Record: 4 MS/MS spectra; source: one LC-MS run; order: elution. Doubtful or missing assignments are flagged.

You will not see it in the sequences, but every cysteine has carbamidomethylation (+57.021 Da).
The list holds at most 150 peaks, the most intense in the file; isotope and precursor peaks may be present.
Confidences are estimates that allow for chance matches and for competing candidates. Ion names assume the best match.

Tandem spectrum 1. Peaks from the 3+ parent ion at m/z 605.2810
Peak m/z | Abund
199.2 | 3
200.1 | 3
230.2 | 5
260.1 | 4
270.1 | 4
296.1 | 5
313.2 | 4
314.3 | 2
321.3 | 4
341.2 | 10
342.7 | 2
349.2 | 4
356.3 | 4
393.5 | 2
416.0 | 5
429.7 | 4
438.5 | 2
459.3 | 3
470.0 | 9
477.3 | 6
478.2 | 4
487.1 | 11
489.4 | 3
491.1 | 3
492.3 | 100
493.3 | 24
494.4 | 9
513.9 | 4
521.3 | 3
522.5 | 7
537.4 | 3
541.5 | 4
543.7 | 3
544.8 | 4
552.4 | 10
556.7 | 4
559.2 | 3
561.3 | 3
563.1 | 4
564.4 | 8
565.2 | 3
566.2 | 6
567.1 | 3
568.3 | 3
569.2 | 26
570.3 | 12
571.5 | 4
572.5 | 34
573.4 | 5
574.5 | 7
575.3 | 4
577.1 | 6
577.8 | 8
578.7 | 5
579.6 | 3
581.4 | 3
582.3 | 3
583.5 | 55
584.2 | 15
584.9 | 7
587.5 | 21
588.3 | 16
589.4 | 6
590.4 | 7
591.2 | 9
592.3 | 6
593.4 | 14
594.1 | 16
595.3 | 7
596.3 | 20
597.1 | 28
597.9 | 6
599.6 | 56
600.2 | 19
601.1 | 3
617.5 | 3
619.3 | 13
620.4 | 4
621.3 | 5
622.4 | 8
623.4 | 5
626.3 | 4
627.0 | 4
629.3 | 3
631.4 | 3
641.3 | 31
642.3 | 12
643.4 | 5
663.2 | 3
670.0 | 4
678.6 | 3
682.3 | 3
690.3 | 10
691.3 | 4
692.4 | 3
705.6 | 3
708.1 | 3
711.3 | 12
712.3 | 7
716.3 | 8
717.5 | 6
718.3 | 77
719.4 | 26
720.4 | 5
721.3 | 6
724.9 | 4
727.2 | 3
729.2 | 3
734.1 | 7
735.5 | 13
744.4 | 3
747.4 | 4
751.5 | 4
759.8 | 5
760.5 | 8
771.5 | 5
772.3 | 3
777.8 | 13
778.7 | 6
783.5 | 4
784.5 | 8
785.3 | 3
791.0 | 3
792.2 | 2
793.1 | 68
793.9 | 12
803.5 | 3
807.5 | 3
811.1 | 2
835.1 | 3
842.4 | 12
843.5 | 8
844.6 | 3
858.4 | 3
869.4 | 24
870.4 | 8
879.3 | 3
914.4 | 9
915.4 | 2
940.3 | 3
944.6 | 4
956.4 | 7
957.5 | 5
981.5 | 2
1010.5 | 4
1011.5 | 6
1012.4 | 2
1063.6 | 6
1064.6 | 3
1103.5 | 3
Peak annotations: no assignments
Interpretation: unassigned
Observed mass: 1812.821 Da

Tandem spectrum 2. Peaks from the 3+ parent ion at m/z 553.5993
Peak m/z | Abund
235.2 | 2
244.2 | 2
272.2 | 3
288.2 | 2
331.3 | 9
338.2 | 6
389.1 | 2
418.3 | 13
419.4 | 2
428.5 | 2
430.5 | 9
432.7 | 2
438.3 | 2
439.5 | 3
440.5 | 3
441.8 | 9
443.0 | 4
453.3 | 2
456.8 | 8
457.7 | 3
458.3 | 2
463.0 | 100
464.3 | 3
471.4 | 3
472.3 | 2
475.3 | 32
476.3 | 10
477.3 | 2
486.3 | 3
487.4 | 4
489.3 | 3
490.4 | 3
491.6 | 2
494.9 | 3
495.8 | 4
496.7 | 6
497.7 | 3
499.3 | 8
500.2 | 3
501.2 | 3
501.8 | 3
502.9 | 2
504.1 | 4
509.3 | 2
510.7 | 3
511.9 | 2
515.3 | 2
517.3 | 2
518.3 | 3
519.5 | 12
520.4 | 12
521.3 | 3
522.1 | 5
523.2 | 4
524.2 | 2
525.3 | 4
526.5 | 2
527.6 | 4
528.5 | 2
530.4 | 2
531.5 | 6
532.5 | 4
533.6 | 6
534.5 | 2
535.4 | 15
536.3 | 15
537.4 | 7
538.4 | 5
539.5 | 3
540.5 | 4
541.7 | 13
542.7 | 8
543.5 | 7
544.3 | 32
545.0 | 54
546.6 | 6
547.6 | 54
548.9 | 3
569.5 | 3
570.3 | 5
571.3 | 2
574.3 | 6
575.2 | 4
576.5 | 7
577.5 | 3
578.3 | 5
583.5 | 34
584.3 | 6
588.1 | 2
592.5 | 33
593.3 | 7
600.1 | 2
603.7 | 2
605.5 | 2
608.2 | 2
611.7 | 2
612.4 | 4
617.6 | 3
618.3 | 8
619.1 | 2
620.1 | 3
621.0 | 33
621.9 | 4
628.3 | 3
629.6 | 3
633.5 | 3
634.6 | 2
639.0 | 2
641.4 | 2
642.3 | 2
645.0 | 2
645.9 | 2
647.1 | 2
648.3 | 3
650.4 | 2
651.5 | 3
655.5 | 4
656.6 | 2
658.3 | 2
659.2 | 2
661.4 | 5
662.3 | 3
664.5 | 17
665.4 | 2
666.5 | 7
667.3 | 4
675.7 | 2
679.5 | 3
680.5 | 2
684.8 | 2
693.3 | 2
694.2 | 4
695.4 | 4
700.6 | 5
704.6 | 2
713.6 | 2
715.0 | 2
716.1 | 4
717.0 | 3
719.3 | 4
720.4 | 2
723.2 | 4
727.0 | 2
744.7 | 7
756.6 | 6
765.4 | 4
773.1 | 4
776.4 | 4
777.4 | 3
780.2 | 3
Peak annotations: y(3) at 331.3, y(4) at 418.3, y(5) at 475.3, b(8)^2 at 441.8, b(11)^2 at 592.5, b(12)^2 at 621.0, b(13)^2 at 664.5, b(11)-18^2 at 583.5, precursor-18^3 at 547.6, y(4) M+1 at 419.4, y(5) M+1 at 476.3
Interpretation: RAETFGGYDSVGSPSK picked at isotope +1
Reliability: firm, 99%
Could also be: nothing close
Molecular formula: C71H108N20O26
Calculated mass: 1656.7744 Da
Protein match: Rho guanine nucleotide exchange factor 18 (Arhgef18, Q6P9R4)
Organism: Mus musculus
Observed mass: 1657.776 Da (M+1 peak)

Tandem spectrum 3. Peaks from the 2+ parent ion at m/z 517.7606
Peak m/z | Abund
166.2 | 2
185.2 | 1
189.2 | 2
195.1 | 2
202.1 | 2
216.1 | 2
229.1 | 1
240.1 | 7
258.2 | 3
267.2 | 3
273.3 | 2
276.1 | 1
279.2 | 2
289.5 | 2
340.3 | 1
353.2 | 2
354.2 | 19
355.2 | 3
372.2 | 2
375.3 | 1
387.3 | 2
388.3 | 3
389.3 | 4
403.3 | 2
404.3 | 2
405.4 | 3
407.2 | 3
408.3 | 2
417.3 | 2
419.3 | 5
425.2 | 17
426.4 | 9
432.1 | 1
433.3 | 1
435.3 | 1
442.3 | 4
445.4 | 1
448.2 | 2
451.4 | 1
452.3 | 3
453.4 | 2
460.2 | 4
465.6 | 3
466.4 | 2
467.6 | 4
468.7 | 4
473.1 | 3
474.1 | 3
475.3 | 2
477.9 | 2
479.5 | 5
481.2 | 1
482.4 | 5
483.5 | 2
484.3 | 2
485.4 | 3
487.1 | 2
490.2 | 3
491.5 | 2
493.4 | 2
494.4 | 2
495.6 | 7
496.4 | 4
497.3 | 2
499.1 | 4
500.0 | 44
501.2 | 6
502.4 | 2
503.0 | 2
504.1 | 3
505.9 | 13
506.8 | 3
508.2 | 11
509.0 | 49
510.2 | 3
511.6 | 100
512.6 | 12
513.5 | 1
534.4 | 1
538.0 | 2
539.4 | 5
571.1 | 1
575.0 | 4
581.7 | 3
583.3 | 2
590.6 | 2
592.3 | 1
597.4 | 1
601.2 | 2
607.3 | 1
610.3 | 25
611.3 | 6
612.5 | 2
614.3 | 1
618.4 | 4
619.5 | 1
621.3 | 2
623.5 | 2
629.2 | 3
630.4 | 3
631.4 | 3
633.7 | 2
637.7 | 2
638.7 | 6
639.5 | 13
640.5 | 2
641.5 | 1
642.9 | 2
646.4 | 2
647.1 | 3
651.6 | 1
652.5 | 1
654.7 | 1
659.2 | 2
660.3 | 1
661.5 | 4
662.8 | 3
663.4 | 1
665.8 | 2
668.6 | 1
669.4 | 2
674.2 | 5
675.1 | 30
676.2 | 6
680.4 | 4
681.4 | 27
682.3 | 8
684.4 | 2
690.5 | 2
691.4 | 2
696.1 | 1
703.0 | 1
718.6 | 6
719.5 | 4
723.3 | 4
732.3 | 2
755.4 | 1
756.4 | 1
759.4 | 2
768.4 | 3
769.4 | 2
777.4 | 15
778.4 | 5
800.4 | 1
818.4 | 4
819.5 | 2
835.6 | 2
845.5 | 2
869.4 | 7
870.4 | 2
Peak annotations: y(1) at 166.2, y(2) at 267.2, y(3) at 354.2, y(4) at 425.2, y(7) at 680.4, y(8) at 777.4, b(3) at 258.2, b(5) at 452.3, b(7) at 610.3, b(8) at 681.4, b(9) at 768.4, b(10) at 869.4, b(3)-18 at 240.1, precursor-18^2 at 509.0, b(7) M+1 at 611.3, b(8) M+1 at 682.3, b(9) M+1 at 769.4, y(8) M+1 at 778.4, b(10) M+1 at 870.4
Interpretation: VSAPPSAASTF
Reliability: firm, 99%
Could also be: nothing close
Molecular formula: C46H71N11O16
Calculated mass: 1033.5080 Da
Error: -1.3 ppm
Protein match: Synaptopodin (Synpo, Q8CC35)
Organism: Mus musculus
Observed mass: 1033.507 Da

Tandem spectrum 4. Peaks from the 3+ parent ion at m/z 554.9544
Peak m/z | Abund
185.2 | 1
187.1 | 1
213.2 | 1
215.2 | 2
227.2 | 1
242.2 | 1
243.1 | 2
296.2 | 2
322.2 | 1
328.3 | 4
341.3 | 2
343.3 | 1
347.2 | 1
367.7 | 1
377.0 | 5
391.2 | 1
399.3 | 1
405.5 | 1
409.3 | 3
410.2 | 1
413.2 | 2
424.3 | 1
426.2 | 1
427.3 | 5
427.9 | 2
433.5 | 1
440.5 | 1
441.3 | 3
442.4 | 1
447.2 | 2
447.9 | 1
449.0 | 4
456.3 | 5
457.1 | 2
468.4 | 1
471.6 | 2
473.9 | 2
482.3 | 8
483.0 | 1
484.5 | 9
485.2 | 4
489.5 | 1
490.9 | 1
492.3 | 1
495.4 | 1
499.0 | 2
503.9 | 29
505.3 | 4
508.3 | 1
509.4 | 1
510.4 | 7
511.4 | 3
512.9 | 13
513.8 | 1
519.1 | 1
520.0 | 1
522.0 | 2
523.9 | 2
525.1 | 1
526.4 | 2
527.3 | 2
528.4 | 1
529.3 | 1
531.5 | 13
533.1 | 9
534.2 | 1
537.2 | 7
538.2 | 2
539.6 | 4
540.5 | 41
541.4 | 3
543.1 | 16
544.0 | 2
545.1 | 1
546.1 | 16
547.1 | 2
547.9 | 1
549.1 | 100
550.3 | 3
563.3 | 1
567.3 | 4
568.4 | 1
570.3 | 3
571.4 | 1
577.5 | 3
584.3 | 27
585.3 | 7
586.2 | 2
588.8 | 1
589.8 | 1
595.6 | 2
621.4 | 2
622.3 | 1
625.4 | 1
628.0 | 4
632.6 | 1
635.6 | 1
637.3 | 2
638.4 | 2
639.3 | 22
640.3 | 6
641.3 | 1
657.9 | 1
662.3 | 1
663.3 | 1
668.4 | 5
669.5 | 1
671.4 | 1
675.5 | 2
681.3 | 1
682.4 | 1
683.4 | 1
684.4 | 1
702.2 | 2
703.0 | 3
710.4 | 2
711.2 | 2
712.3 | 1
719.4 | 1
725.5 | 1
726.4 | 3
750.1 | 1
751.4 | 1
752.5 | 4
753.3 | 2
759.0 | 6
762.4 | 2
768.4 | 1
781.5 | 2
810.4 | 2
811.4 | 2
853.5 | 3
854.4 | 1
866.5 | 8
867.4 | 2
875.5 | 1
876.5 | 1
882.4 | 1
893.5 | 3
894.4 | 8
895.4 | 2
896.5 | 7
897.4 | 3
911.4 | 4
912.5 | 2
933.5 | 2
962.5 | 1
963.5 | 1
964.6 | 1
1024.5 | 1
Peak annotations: y(12)^2 at 710.4, b(4) at 485.2, b(5) at 584.3, b(7) at 810.4, b(8) at 911.4, b(9)^2 at 512.9, b(5)-17 at 567.3, b(9)-18^2 at 503.9, precursor-17^3 at 549.1, b(5)-17 M+1 at 568.4, b(5) M+1 at 585.3, b(7) M+1 at 811.4, b(8) M+1 at 912.5
Interpretation: LQDQVPETIETLM(ox)K picked at isotope +2
Reliability: firm, 99%
Could also be: nothing close
Molecular formula: C71H121N17O26S
Calculated mass: 1659.8389 Da
Protein match: Phospholipid-transporting ATPase IA (Atp8a1, P70704)
Organism: Mus musculus
Observed mass: 1661.841 Da (M+2 peak)

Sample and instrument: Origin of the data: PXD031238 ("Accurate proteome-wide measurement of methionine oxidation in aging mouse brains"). The analysed material came from Mus musculus. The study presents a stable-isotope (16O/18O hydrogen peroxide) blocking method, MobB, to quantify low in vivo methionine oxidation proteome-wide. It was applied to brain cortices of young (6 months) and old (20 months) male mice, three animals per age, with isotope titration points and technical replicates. Sample conditions: strain: C57BL/6; material: brain cortex. Digestion enzyme: trypsin. The measurements used Orbitrap Fusion Lumos as the mass spectrometer and CID for fragmentation. Expect fragment mass errors of up to 0.5 m/z.